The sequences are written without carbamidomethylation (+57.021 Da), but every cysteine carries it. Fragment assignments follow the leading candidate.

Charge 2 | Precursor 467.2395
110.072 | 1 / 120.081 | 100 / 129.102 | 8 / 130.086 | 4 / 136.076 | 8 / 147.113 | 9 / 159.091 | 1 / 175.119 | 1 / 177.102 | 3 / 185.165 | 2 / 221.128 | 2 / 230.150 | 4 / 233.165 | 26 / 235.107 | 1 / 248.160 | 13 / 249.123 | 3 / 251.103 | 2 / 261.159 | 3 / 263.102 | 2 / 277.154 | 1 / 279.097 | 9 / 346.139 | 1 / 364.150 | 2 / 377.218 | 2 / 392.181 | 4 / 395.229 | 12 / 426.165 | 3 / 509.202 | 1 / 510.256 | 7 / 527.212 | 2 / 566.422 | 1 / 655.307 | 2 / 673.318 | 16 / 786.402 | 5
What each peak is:
m/z 147.113: y1 +K
m/z 248.160: y2 +T
m/z 395.229: y3 +F
m/z 510.256: y4 +D
m/z 673.318: y5 +Y
m/z 786.402: y6 +L
m/z 261.159: b2 +FL
m/z 129.102: y1-H2O
m/z 130.086: y1-NH3
m/z 230.150: y2-H2O
m/z 377.218: y3-H2O
m/z 655.307: y5-H2O
m/z 233.165: a2
m/z 221.128: internal-FT-CO
m/z 235.107: internal-DF-CO
m/z 249.123: internal-FT
m/z 251.103: internal-YD-CO
m/z 263.102: internal-DF
m/z 277.154: internal-LY
m/z 279.097: internal-YD
m/z 346.139: internal-DFT-H2O
m/z 364.150: internal-DFT
m/z 392.181: internal-LYD
m/z 426.165: internal-YDF
m/z 527.212: internal-YDFT
m/z 120.081: imm(F)
m/z 136.076: imm(Y)
Best match: FLYDFTK (prob. 0.99)
Mods: none
Calculated monoisotopic mass: 932.4644 Da
Matched intensity: 96%
Cleavages seen: 6 of 6
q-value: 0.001
Protein match: Transportin-3 (LOC118264968, A0A9R0EH09)
Order taken from the database: none

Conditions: The study covers Spodoptera frugiperda and Trichoplusia ni. Proteins were digested with trypsin. Charge deconvolution was applied to those fragments whose charge was readable.